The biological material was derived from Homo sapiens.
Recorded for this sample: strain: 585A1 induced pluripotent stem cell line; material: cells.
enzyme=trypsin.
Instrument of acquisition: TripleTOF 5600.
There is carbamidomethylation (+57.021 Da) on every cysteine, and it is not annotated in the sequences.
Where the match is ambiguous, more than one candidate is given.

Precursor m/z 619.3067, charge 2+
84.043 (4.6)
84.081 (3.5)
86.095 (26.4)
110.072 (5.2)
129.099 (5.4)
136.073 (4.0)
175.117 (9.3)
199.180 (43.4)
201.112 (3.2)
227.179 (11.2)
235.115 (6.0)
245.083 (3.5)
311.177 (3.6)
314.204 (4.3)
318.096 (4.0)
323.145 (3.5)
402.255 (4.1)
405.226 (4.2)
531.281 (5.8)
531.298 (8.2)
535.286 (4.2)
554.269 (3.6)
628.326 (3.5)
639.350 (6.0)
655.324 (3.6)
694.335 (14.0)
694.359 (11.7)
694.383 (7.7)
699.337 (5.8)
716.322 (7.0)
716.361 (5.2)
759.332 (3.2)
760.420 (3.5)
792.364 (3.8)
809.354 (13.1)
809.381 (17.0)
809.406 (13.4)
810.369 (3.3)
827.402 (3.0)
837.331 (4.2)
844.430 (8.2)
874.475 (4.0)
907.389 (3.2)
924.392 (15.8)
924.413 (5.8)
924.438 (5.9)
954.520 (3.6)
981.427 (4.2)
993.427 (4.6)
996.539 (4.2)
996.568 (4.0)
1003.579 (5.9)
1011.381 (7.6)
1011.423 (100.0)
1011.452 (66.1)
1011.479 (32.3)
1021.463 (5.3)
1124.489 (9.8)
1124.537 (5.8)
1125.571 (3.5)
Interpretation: LLSDDYEQVR
Match probability: 99%
Formula: C53H84N14O20 | Theoretical neutral mass: 1236.5986 Da | Intensity explained: 38% | Backbone bonds with an ion: 8 of 9 | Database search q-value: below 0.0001 | Protein's organism: Homo sapiens | Observed mass: 1236.599 Da
Annotated peaks: immonium L/I = 86.095; immonium Y = 136.073; y1 = 175.117; a2 = 199.180; b2 = 227.179; b3 = 314.204; int(SDD) = 318.096; y3 = 402.255; y4 = 531.281; y5 = 694.359; y6-17 = 792.364; y6 = 809.381; y7-17 = 907.389; y7 = 924.413; y8-18 = 993.427; y8 = 1011.452; y9 = 1124.537